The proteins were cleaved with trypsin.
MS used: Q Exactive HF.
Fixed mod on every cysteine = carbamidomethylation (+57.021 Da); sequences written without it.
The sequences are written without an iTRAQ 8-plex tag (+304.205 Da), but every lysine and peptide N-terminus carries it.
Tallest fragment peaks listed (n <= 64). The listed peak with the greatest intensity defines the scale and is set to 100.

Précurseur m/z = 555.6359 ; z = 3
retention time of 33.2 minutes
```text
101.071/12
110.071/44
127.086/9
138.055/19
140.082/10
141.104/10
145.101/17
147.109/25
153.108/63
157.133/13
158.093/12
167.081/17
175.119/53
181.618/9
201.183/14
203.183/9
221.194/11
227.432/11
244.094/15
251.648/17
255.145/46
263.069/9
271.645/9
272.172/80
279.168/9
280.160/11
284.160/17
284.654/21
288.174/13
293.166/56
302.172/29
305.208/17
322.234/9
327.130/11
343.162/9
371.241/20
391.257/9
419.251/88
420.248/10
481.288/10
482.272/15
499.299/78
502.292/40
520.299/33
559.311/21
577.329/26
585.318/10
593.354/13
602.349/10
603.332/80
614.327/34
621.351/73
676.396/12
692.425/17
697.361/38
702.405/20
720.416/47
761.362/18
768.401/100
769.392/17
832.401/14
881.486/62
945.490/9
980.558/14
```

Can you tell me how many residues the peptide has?
The peptide is 12 residues long.

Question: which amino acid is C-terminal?
Arginine, written R.

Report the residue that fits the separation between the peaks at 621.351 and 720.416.
The match is valine (V): gap 99.065, residue mass 99.068.

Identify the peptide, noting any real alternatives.
NTTVLAM[Oxidation]DQVPR
Confidence: 99%

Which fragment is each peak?
- immonium Q, 101.071
- y1-NH3, 158.093
- y1, 175.119
- internal-DQ, 244.094
- y2-NH3, 255.145
- internal-M[Oxidation]D, 263.069
- y2, 272.172
- internal-TTV-H2O, 284.160
- internal-TTV, 302.172
- internal-DQV, 343.162
- y3, 371.241
- a1, 391.257
- y4-H2O, 481.288
- y4-NH3, 482.272
- y4, 499.299
- b2-H2O, 502.292
- b2, 520.299
- a3, 593.354
- y5, 614.327
- b3, 621.351
- a4, 692.425
- y6-CH4SO, 697.361
- b4-H2O, 702.405
- b4, 720.416
- y6, 761.362
- y7-CH4SO, 768.401
- y7, 832.401
- y8-CH4SO, 881.486
- y8, 945.490
- y9-CH4SO, 980.558

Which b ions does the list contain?
b2, b3 and b4.

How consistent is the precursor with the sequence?
The m/z calculates to 555.6363, so the error is -0.7 ppm.

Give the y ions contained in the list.
y1, y2, y3, y4, y5, y6, y7 and y8.